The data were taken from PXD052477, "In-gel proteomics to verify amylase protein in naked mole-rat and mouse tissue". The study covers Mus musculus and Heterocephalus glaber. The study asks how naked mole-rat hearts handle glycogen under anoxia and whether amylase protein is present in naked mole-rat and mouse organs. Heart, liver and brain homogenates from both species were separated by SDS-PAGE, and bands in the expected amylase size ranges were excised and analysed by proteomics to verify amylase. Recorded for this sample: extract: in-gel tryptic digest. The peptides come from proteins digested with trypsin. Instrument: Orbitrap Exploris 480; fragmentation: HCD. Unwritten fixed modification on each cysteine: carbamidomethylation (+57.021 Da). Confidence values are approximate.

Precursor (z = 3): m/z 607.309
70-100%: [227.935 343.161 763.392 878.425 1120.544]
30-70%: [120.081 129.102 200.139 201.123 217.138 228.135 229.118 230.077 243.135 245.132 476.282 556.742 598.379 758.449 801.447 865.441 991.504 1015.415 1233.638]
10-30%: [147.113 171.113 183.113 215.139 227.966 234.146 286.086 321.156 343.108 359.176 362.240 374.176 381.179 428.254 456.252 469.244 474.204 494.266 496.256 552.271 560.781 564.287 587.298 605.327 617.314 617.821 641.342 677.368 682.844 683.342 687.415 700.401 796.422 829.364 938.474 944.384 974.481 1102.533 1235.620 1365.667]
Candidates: {"LDNLMLELDGTENKSK": "99%"}
Modified residues: none | Calculated monoisotopic mass: 1818.9033 Da | Matched intensity: 61%
Explained peaks:
| m/z | ion |
|---|---|
| 147.11 | y1 |
| 234.15 | y2 |
| 362.24 | y3 |
| 476.28 | y4 |
| 605.33 | y5 |
| 763.39 | y7 |
| 878.43 | y8 |
| 991.50 | y9 |
| 496.26 | y9++ |
| 1120.54 | y10 |
| 560.78 | y10++ |
| 1233.64 | y11 |
| 617.31 | y11++ |
| 682.84 | y12++ |
| 229.12 | b2 |
| 343.16 | b3 |
| 456.25 | b4 |
| 129.10 | y1-H2O |
| 974.48 | y9-NH3 |
| 1102.53 | y10-H2O |
| 552.27 | y10-NH3++ |
| 683.34 | b6-NH3 |
| 201.12 | a2 |
| 200.14 | internal NL-CO |
| 215.14 | internal LE-CO |
| 217.14 | internal LM-CO |
| 228.14 | internal NL |
| 230.08 | internal DN |
| 243.14 | internal LE |
| 245.13 | internal LM |
| 359.18 | internal NLM |
| 374.18 | internal MLE |
| 474.20 | internal DNLM |
| 617.82 | y11++ isotope |